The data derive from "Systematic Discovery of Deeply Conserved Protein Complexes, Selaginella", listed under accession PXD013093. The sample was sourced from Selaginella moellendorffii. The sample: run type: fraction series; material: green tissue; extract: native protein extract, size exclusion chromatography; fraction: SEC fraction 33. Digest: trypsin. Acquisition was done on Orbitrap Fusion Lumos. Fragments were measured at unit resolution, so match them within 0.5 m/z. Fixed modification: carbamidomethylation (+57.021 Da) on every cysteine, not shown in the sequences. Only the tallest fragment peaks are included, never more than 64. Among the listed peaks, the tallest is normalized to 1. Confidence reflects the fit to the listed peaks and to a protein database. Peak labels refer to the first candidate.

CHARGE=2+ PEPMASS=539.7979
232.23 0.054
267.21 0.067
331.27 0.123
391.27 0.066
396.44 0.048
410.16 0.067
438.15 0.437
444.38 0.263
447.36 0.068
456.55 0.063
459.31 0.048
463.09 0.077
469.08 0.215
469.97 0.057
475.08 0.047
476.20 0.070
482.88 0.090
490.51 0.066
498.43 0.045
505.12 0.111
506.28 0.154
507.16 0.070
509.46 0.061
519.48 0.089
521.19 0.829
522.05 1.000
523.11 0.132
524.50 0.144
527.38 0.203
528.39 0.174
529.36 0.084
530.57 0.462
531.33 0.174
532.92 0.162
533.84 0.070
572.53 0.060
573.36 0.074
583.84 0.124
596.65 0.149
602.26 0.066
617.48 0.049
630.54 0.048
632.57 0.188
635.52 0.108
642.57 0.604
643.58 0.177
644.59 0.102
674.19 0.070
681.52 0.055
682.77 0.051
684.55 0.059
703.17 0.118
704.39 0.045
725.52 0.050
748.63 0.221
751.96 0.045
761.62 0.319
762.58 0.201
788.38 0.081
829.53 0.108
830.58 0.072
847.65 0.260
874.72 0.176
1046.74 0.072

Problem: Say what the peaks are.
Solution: precursor-H2O 2+ (530.57), y8 2+ (438.15), y7 (761.62), y4 (444.38), b8 (847.65), b7 (748.63), y7 isotope (762.58), y6 (632.57), y8 (874.72), y3 (331.27), b6 (635.52), b8-H2O (829.53), b8-H2O isotope (830.58), b4 (447.36), y2 (232.23), b6-H2O (617.48)

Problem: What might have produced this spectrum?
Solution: GFLESTIVGR
Probability: 99%

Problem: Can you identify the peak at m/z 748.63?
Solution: It is b7 at m/z 748.63: the first 7 residues (GFLESTI), charge 1+.